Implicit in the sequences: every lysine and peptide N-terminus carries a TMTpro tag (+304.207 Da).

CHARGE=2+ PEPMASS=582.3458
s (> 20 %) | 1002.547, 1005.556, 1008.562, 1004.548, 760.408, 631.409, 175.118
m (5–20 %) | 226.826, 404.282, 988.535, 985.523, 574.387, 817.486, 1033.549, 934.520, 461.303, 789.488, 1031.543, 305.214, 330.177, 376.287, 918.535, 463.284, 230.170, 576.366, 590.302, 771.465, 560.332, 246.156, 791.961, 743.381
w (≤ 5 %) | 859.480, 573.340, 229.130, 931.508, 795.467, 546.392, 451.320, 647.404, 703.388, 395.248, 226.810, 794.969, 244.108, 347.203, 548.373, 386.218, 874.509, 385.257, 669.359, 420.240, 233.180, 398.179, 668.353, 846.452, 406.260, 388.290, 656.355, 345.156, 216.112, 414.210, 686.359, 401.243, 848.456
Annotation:
  175.118 y1
  229.130 y2-NH3
  246.156 y2
  305.214 cleaved tag
  330.177 y3-NH3
  345.156 int. GWT
  347.203 y3
  376.287 a1
  404.282 b1
  414.210 int. GIGW
  461.303 b2
  546.392 a3
  573.340 p-H2O++
  574.387 b3
  590.302 y5
  631.409 b4
  686.359 y6-NH3
  703.388 y6
  743.381 y7-NH3
  760.408 y7
  789.488 a5
  817.486 b5
  918.535 b6
Top candidate: VGIGWTAR - confident, 99%
Modifications: only the fixed ones; Calculated monoisotopic mass: 1162.6783 Da; Precursor mass error: -1.1 ppm; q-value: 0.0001; Measured neutral mass: 1162.677 Da; Order not shown by the fragments: none

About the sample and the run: Protease: trypsin. Spectra were acquired on Orbitrap Fusion Lumos.